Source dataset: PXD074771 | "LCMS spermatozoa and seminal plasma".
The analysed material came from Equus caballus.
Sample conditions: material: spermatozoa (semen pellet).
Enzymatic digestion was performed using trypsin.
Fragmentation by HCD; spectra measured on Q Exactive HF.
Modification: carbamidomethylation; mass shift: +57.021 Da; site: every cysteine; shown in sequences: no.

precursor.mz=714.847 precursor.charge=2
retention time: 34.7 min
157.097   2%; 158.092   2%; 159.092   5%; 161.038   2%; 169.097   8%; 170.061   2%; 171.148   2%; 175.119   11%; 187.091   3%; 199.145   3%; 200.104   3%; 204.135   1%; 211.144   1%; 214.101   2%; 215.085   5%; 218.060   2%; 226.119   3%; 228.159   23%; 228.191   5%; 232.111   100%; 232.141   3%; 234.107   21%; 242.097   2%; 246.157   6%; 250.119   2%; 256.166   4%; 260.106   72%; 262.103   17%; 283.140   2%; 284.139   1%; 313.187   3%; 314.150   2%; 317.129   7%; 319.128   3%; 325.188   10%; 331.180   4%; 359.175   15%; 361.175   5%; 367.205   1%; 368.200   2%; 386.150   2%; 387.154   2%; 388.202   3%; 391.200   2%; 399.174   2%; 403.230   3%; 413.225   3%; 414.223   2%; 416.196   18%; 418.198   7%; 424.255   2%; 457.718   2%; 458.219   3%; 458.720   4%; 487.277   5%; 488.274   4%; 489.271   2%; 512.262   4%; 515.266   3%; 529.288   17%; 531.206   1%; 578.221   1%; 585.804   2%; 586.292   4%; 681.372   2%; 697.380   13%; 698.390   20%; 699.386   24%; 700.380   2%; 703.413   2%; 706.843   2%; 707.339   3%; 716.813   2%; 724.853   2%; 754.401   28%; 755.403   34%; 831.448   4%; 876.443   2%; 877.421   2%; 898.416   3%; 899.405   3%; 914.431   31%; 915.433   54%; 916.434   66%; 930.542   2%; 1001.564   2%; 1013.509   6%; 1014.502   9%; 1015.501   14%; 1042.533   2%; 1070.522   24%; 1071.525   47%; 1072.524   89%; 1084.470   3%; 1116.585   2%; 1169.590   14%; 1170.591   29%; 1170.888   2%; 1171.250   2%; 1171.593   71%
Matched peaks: 158.092 [y1-NH3+], 159.092 [immonium W], 175.119 [y1+], 226.119 [int GPA], 232.111 [a2+], 242.097 [b2-H2O+], 246.157 [y2+], 256.166 [int VVG], 260.106 [b2+], 317.129 [int GVC], 331.180 [a3+], 359.175 [b3+], 386.150 [int CGPA], 388.202 [a4+], 414.223 [y3-H2O+], 416.196 [b4+], 457.718 [y8++], 512.262 [y4-NH3+], 515.266 [b5+], 529.288 [y4+], 697.380 [y6+], 754.401 [y7+], 914.431 [y8+], 1013.509 [y9+], 1070.522 [y10+], 1169.590 [y11+]
Peptide: CVVGVCGPAPWAR - 0.99
Intensity explained: 37% | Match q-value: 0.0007 | Termini: one end was not made by the enzyme | Stretches of unproven order: C1-V2, P8-A9, P10-W11